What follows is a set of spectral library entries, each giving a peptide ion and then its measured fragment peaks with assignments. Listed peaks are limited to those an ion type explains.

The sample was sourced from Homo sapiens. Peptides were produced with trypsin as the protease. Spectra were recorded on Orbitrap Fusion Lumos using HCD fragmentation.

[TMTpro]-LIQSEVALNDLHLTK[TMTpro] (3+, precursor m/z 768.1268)
110.071: 397 "imm. H"
223.155: 91 "internal LH-CO"
251.150: 241 "internal LH"
343.161: 79 "internal LND"
392.753: 83 "y4-H2O 2+"
401.759: 329 "y4 2+"
414.198: 80 "internal ALND"
418.298: 300 "b1"
451.320: 307 "y1"
458.301: 86 "y5 2+"
531.383: 293 "b2"
552.368: 999 "y2"
659.441: 243 "b3"
665.452: 821 "y3"
746.473: 87 "b4"
762.123: 87 "p-H2O 3+"
802.511: 430 "y4"
819.463: 295 "b12 2+"
875.516: 533 "b5"
876.005: 92 "b13 2+"
915.594: 97 "y5"
974.584: 464 "b6"
1030.622: 93 "y6"
1045.621: 488 "b7"
1144.665: 157 "y7"
1158.705: 167 "b8"
1257.749: 89 "y8"
1328.786: 92 "y9"
1387.776: 344 "b10"
1500.861: 227 "b11"
ID confidence: 99%

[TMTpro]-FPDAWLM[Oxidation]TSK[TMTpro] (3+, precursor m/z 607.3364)
159.092: 792 "imm. W"
451.320: 311 "y1"
452.283: 422 "b1"
538.352: 401 "y2"
639.399: 448 "y3"
664.362: 391 "b3"
722.436: 211 "y4-CH4SO"
735.399: 999 "b4"
786.434: 179 "y4"
893.483: 182 "a5"
921.477: 383 "b5"
ID confidence: 99%